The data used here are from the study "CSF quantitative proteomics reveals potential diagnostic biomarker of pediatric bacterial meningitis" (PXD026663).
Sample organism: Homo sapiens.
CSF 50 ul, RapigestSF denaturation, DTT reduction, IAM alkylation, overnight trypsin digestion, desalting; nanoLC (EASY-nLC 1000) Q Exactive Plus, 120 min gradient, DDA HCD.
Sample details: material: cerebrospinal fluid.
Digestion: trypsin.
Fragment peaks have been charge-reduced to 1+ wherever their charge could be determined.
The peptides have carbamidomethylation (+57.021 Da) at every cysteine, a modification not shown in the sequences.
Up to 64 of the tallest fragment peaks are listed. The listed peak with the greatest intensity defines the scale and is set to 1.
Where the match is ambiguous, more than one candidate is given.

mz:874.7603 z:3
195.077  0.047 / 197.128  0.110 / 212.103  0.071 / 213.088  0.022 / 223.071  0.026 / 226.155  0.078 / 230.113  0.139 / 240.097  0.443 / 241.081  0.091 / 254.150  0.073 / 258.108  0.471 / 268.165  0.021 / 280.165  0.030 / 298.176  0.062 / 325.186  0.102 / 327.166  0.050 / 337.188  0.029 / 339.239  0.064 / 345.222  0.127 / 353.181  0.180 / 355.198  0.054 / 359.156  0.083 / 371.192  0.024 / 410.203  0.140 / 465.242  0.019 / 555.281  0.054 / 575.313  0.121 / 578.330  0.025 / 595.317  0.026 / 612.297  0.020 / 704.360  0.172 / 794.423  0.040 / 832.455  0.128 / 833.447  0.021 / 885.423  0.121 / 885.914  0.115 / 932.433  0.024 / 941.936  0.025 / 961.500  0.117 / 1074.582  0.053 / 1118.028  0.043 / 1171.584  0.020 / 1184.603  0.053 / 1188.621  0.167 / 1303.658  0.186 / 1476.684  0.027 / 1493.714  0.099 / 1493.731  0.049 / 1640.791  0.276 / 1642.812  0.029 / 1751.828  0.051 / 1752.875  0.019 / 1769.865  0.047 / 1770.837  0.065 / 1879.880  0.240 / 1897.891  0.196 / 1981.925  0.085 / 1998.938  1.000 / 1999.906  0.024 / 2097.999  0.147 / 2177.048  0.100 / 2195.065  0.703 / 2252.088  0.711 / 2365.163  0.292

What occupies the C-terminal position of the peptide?
R (arginine).

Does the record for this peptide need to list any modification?
Yes. Present: oxidation to kynurenine on W11.

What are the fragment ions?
[(197.128, "int. PV"), (230.113, "a2"), (240.097, "b2-H2O"), (241.081, "b2-NH3"), (254.150, "int. GPV"), (258.108, "b2"), (268.165, "int. LGP"), (280.165, "int. PVT-H2O"), (298.176, "int. PVT"), (345.222, "y3"), (353.181, "b3-H2O"), (355.198, "int. GPVT"), (359.156, "int. TQE"), (371.192, "b3"), (410.203, "b4-H2O"), (555.281, "int. PVTQE"), (575.313, "y5"), (704.360, "y6"), (832.455, "y7"), (885.423, "y14^2"), (961.500, "y8"), (1074.582, "y9"), (1118.028, "y19-NH3^2"), (1171.584, "y10-NH3"), (1188.621, "y10"), (1303.658, "y11"), (1476.684, "y12-NH3"), (1493.731, "y12"), (1640.791, "y13"), (1751.828, "y14-H2O"), (1769.865, "y14"), (1879.880, "y15-H2O"), (1897.891, "y15"), (1981.925, "y16-NH3"), (1998.938, "y16"), (2097.999, "y17"), (2177.048, "y18-H2O"), (2195.065, "y18"), (2252.088, "y19"), (2365.163, "y20")]

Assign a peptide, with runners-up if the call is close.
EQLGPVTQEFW[+3.9949]DNLEKETEGLR (0.90)

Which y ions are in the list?
y3, y5, y6, y7, y8, y9, y10, y11, y12, y13, y14, y15, y16, y17, y18, y19 and y20.

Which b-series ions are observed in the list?
b2 and b3.

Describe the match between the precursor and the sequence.
By calculation the m/z is 874.7609, which means an error of -0.7 ppm.

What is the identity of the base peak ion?
m/z 1998.938, ion y16, the last 16 residues (TQEFWDNLEKETEGLR), charge 1+.